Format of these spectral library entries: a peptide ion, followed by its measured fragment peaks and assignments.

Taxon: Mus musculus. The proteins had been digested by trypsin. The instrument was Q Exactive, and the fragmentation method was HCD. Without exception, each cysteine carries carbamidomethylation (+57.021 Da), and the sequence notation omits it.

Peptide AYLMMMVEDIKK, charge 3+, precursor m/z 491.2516
1126.270 0.027
993.502 0.119 y8
963.560 0.025
930.692 0.028
864.464 0.047
862.464 0.089 y7
792.538 0.028
731.426 0.093 y6
632.362 0.093 y5
582.355 0.031
503.325 0.036 y4
497.758 0.035
475.187 0.049 int. MVED
439.683 0.053
436.141 0.026
416.682 0.029
388.292 0.056 y3
376.173 0.057 int. LMM
358.160 0.027 int. EDI
348.190 0.036 b3
344.145 0.076 int. VED
284.198 0.051
283.144 0.042
277.156 0.050 int. YL
275.208 0.069 y2
275.112 0.028
272.368 0.028
263.088 0.139 int. MM
257.196 0.038 y2-H2O
249.160 0.093 int. YL-CO
244.166 0.082
242.186 0.042 int. IK
235.109 0.095 b2
235.091 0.088 int. MM-CO
231.116 0.030 int. MV
229.118 0.034 int. VE
217.137 0.286
207.113 0.562 a2
201.124 0.056 int. VE-CO
200.139 0.025
199.181 0.025
187.106 0.036
187.091 0.118
183.113 0.029
175.119 0.049
173.128 0.109
173.092 0.028
171.113 0.042
169.134 0.284
159.092 0.036
147.113 0.088 y1
143.118 0.035
142.068 0.043
136.076 1.000 Y immonium
130.086 0.082 y1-NH3
130.066 0.024
129.102 0.320 y1-H2O
120.081 0.205
119.050 0.110
115.087 0.021
110.072 0.050
104.053 0.189 M immonium
Certainty: high, 99%

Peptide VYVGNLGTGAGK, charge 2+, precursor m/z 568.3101
873.478 0.232 y10
781.384 0.032
774.410 0.280 y9
750.378 0.057
717.393 0.049 y8
699.377 0.033 y8-H2O
698.379 0.032
678.352 0.031
675.400 0.044
651.318 0.058
603.348 0.057 y7
561.359 0.050
498.269 0.049
490.262 0.207 y6
433.240 0.068 y5
421.253 0.035
384.223 0.032 int. VGNL
361.244 0.128
332.192 0.119 y4
297.157 0.036
294.072 0.048
275.171 0.060 y3
272.123 0.033
271.140 0.044 int. VGN
263.139 0.418 b2
260.196 0.062
254.115 0.034
253.094 0.043
246.181 0.046
235.144 0.896 a2
216.098 0.055 int. GTG
215.140 0.044
215.103 0.037
204.133 0.120 y2
201.123 0.034
200.140 0.056
187.144 0.044
187.108 0.163 y2-NH3
186.124 0.077 y2-H2O
185.093 0.033
175.120 0.116
175.106 0.031
173.128 0.036
173.092 0.033
169.097 0.039
159.113 0.034
159.076 0.139 int. GT
157.097 0.034 int. VG
147.113 0.325 y1
141.102 0.069
136.076 1.000 Y immonium
131.082 0.139 int. GT-CO
130.086 0.200 y1-NH3
129.103 0.271 y1-H2O
129.066 0.035 int. GA
120.081 0.100
110.072 0.086
102.056 0.121
101.071 0.057 int. GA-CO
88.040 0.059
87.056 0.098 N immonium
86.097 0.297 L/I immonium
84.082 0.279 K-NH3 immonium
84.045 0.121
Certainty: high, 99%

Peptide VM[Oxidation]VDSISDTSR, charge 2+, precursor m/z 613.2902
1250.117 0.039
1047.101 0.037
1000.523 0.135
981.458 0.067
979.469 0.465 y9
979.301 0.038
961.463 0.037 y9-H2O
887.431 0.224
882.390 0.043
880.400 0.290 y8
870.408 0.037
774.350 0.303
765.368 0.252 y7
757.317 0.047
703.307 0.115
678.341 0.090 y6
611.624 0.070
589.266 0.040
581.289 0.097 prec-CH4SO++
565.258 0.137 y5
532.255 0.042
478.221 0.054 y4
474.245 0.166
447.234 0.032
409.598 0.039
409.098 0.039
363.198 0.206 y3
362.141 0.046 int. M[Oxidation]VD
357.067 0.057
356.070 0.040
355.072 0.048
346.181 0.054 b3
342.203 0.129
299.060 0.053
292.615 0.035
254.186 0.032
247.111 0.487 b2
243.134 0.038
239.095 0.049
230.085 0.161
229.119 0.577
227.176 0.063
219.116 0.101 a2
201.124 0.254
199.180 0.094
185.128 0.032
183.113 0.172 b2-CH4SO
175.119 0.171 y1
167.056 0.034
166.086 1.000
147.113 0.034
142.720 0.029
136.075 0.083
130.086 0.035
129.102 0.125
119.756 0.030
114.588 0.026
110.072 0.087
101.072 0.048
86.097 0.303 L/I immonium
Certainty: high, 99%

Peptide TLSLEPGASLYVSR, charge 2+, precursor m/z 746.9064
1335.682 0.068
1278.651 0.133 y12
1078.557 0.091 y10
949.510 1.000 y9
935.748 0.070
852.453 0.094 y8
644.808 0.065
622.370 0.061
524.286 0.099 y4
475.259 0.056 y9++
330.165 0.069 int. SLE
302.171 0.170 b3
294.867 0.073
284.162 0.291 b3-H2O
282.184 0.061
272.176 0.130
255.148 0.060
215.139 0.299 b2
213.086 0.067
207.113 0.117
201.123 0.176 int. LS
200.142 0.067
183.114 0.088 int. LS-H2O
175.119 0.137 y1
173.129 0.214 int. LS-CO
171.114 0.067
169.098 0.104
159.092 0.114
147.113 0.060
141.102 0.068
136.076 0.217 Y immonium
133.357 0.057
130.087 0.077
129.102 0.219
120.081 0.177
119.050 0.065
110.072 0.073
103.997 0.062
Certainty: high, 99%

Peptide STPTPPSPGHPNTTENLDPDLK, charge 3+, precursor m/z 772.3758
2296.521 0.049
1524.771 0.099
1523.763 0.066
1458.654 0.221
1457.668 0.263
1360.632 0.091
1356.656 0.194 y12
1342.648 0.060
1177.535 0.071
1176.527 0.066
1140.052 0.081
1044.519 0.067 y9
964.972 0.420 y18++
943.479 0.049 y8
924.464 0.073
916.947 0.187 y17++ M+1
916.448 0.149 y17++
885.401 0.149
868.411 0.055
835.877 0.103
835.379 0.071
824.913 0.095
824.401 0.128 y15++
814.430 0.061 y7
764.876 0.102
764.378 0.061
729.334 0.220
720.831 0.049
707.845 0.104
707.346 0.058
693.347 0.057
692.834 0.077
684.326 0.063
678.840 0.107 y12++
643.650 0.311
638.307 0.082
615.282 0.150
587.303 0.093 y5
574.274 0.168
573.278 0.477 int. PPSPGH
558.260 0.088
555.271 0.052
545.283 0.094
521.582 0.112
521.246 0.065
476.222 0.079 int. PSPGH
472.277 1.000 y4
454.265 0.083 y4-H2O
375.225 0.059 y3
369.176 0.050 b4-H2O
326.172 0.113 int. LDP
292.140 0.051 int. PGH
289.120 0.069
282.145 0.135 int. PPS
268.129 0.061 b3-H2O
260.197 0.443 y2
242.187 0.059 y2-H2O
213.088 0.188
209.092 0.057
199.108 0.286
181.097 0.175
175.119 0.063
171.113 0.353
161.092 0.090 a2
Certainty: high, 99%